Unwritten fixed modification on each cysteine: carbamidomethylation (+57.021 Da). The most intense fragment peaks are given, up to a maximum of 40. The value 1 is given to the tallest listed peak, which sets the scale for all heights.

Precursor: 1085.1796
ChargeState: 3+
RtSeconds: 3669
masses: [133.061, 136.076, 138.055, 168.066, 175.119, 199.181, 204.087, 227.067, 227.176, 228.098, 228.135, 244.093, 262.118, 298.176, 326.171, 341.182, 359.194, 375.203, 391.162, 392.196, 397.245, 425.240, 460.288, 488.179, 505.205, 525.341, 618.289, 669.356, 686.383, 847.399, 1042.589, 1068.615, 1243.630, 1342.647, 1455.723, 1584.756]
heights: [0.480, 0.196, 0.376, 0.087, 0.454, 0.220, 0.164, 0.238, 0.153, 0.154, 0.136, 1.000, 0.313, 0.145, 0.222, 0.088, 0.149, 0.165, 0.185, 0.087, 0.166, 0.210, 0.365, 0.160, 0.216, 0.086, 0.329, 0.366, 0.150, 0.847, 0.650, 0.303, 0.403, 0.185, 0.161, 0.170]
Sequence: DQFNLVCFNEEATQWKPSLVPASAENMK
Certainty: 90%
Modifications: only the fixed ones; Chemical formula: C143H217N37O46S2; Theoretical neutral mass: 3252.5220 Da; Intensity explained: 40%; Bond coverage: 7 of 27; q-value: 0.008; Protein match: Inter-alpha-trypsin inhibitor heavy chain 4 (ITIH4, A0A3Q2H3F6); Location: 384-411; Taxon: Equus caballus
Ion assignments: y3+ at 392.196; y8+ at 847.399; y12+ at 1243.630; b2+ at 244.093; b3+ at 391.162; b4+ at 505.205; b5+ at 618.289; b2-NH3+ at 227.067; b4-NH3+ at 488.179; internal-PSL at 298.176; internal-FNL at 375.203; internal-PSLV at 397.245

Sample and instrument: Origin (species): Equus caballus. Conditions of this sample: material: synovial fluid; health: osteoarthritis; extract: ProteoMiner low-abundance protein enrichment, on-bead tryptic digest. Peptides were generated by digestion with trypsin. Acquisition was done on Q Exactive.